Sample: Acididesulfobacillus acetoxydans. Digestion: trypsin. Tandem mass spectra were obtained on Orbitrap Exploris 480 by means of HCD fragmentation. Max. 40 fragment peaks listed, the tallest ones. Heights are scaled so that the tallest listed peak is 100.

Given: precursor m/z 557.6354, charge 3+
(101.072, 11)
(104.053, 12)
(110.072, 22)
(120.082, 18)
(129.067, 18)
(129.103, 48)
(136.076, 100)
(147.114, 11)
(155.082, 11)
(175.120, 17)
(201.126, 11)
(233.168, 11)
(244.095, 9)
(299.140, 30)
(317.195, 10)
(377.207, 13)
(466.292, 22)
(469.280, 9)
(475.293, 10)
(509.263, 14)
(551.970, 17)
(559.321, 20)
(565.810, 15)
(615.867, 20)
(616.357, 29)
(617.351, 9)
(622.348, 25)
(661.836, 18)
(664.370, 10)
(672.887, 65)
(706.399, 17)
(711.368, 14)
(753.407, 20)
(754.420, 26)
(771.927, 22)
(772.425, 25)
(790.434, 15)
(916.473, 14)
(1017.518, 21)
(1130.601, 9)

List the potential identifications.
AGADLLITYHALDAAR (prob. 0.99)

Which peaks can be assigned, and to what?
175.120  y1 +R
317.195  y3 +AA
753.407  y7
377.207  y7²⁺
916.473  y8 +Y
1017.518  y9 +T
509.263  y9²⁺
1130.601  y10 +I
565.810  y10²⁺
622.348  y11²⁺ +L
771.927  y14²⁺ +ADL
129.067  b2 +AG
101.072  a2
244.095  internal GAD
110.072  imm. H
136.076  imm. Y
772.425  y14²⁺ 13C

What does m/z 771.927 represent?
m/z 771.927 is identified as y14²⁺, representing the last 14 residues (ADLLITYHALDAAR), charge 2+.

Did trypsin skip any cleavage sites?
It has none.

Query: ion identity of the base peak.
The peak at m/z 136.076 comes from imm. Y, that is, the immonium ion of tyrosine.